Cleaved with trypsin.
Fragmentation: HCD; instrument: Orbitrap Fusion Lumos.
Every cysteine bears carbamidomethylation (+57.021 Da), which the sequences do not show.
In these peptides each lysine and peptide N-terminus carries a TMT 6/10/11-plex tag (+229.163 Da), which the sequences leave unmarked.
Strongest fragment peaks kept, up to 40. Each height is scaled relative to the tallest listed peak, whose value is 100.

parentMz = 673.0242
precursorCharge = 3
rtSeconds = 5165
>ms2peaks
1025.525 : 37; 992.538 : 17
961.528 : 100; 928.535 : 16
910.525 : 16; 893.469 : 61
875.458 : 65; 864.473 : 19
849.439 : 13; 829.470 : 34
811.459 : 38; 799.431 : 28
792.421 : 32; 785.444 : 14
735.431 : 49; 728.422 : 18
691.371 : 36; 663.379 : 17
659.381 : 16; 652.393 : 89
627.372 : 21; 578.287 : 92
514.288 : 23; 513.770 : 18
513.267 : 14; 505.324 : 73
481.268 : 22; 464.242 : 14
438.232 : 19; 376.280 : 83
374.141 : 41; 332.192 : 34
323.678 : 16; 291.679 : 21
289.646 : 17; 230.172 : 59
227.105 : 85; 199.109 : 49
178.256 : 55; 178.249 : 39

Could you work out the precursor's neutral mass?
It is 2016.051 Da, since (m/z − 1.00728) × 3 gives that value.

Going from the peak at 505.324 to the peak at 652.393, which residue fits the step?
Gap of 147.069 observed, consistent with residue mass 147.068 for phenylalanine (F).

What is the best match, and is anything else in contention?
SM[+15.9949]NITTVPEM[+15.9949]FEK - 99%

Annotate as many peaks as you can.
961.528: y6-CH4SO, 578.287: b3, 652.393: y3, 227.105: PE internal, 376.280: y1, 505.324: y2, 875.458: b6-H2O, 893.469: b6, 230.172: tag ion, 199.109: PE-CO internal, 735.431: y4-CH4SO, 374.141: PEM[+15.9949] internal, 1025.525: y6, 691.371: b4, 829.470: b6-CH4SO, 792.421: b5, 799.431: y4, 514.288: b3-CH4SO, 481.268: y6-CH4SO++, 627.372: b4-CH4SO, 864.473: y5-CH4SO, 513.770: y6++ M+1, 728.422: b5-CH4SO, 663.379: a4, 992.538: b7, 928.535: b7-CH4SO, 513.267: y6++, 464.242: b2

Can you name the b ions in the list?
b2, b3, b4, b5, b6 and b7.

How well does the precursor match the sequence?
Theoretical m/z 673.0177; mass error +9.6 ppm.

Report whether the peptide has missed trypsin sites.
None were missed.